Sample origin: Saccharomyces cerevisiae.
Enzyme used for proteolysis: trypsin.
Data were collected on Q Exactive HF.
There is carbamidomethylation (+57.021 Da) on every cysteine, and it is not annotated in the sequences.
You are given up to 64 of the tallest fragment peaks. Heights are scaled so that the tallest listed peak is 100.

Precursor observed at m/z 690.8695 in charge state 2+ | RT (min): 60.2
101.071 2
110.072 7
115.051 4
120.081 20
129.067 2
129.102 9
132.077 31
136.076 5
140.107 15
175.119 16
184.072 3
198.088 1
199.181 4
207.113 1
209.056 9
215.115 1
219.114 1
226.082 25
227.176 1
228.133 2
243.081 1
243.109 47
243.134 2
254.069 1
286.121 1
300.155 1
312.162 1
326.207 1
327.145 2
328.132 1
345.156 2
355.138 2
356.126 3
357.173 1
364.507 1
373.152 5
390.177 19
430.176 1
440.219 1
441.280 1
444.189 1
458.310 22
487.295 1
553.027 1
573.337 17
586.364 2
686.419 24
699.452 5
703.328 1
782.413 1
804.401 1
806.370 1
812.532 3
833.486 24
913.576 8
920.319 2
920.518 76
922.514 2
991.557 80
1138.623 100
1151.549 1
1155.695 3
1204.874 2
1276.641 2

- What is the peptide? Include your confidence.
  NQFASFIDK[Propionyl]VR - fairly high, 90%

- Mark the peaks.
  175.119 is y1; 458.310 is y3; 573.337 is y4; 686.419 is y5; 833.486 is y6; 920.518 is y7; 991.557 is y8; 1138.623 is y9; 243.109 is b2; 390.177 is b3; 441.280 is y3-NH3; 226.082 is b2-NH3; 373.152 is b3-NH3; 444.189 is b4-NH3; 215.115 is a2; 219.114 is FA internal; 300.155 is DK[Propionyl] internal; 101.071 is immonium Q; 120.081 is immonium F